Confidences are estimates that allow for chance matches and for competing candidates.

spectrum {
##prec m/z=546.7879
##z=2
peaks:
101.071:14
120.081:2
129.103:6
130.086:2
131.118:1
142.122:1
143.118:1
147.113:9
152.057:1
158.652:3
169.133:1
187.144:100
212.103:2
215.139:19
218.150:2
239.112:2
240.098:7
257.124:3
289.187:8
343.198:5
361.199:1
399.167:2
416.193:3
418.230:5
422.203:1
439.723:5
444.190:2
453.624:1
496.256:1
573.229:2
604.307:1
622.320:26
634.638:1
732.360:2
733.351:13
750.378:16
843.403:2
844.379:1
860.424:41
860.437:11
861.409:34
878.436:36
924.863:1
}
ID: TIQQGFEAAK, probability 99%
Modified residues: none
Molecular formula: C48H77N13O16
Error: +0.1 ppm
Backbone bonds with an ion: 7 of 9
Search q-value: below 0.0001
From protein: Penicillin-binding protein activator LpoA (lpoA, P45464)
Protein positions: 275-284
Protein's organism: Escherichia coli
Stretches of unproven order: T1-I2, G5-F6
Fragment annotation:
m/z 147.113: y1
m/z 218.150: y2
m/z 289.187: y3
m/z 418.230: y4
m/z 622.320: y6
m/z 750.378: y7
m/z 878.436: y8
m/z 439.723: y8++
m/z 215.139: b2
m/z 343.198: b3
m/z 129.103: y1-H2O
m/z 130.086: y1-NH3
m/z 604.307: y6-H2O
m/z 733.351: y7-NH3
m/z 860.424: y8-H2O
m/z 861.409: y8-NH3
m/z 187.144: a2
m/z 257.124: int(QQ)
m/z 101.071: imm. Q
m/z 120.081: imm. F

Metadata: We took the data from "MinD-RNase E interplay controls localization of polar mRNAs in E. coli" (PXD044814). Organism(s): Escherichia coli. Sample conditions: strain: chi1488 (minicell-producing); material: minicells (cell poles); extract: anti-GFP pull-down of MS2-GFP-bound RNA, on-bead tryptic digest. The digest was prepared with trypsin. Run on Q Exactive Plus. These are deconvoluted peaks, so an ion of higher charge, the precursor included, can appear at its 1+ m/z.